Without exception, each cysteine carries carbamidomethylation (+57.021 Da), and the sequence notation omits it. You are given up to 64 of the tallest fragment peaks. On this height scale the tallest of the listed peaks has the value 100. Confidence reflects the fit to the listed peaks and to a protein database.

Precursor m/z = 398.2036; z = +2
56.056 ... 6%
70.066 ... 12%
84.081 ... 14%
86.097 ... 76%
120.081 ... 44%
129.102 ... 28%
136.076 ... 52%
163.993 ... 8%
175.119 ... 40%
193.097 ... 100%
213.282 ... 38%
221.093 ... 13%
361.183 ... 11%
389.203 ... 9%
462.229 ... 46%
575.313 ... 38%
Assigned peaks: 175.119 -> y1 | 361.183 -> y3 | 462.229 -> y4 | 575.313 -> y5 | 221.093 -> b2 | 193.097 -> a2 | 389.203 -> prec-18(2+) | 86.097 -> imm L/I | 136.076 -> imm Y
Potential peptides:
  GYLTGER | secure, 98%
Monoisotopic mass: 794.3923 Da
Intensity explained: 72%
Cleavages seen: 4 of 6
From protein: EGF-like domain-containing protein (DPMN_015741, A0A9D4NBK6)
Protein positions: 208-214
Neutral mass: 794.393 Da
Order taken from the database: G1-Y2, G5-E6

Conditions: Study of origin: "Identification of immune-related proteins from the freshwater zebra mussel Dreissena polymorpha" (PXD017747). The sample analysed here came from Dreissena polymorpha. Enzyme used for proteolysis: trypsin. Spectra were acquired on Q Exactive HF.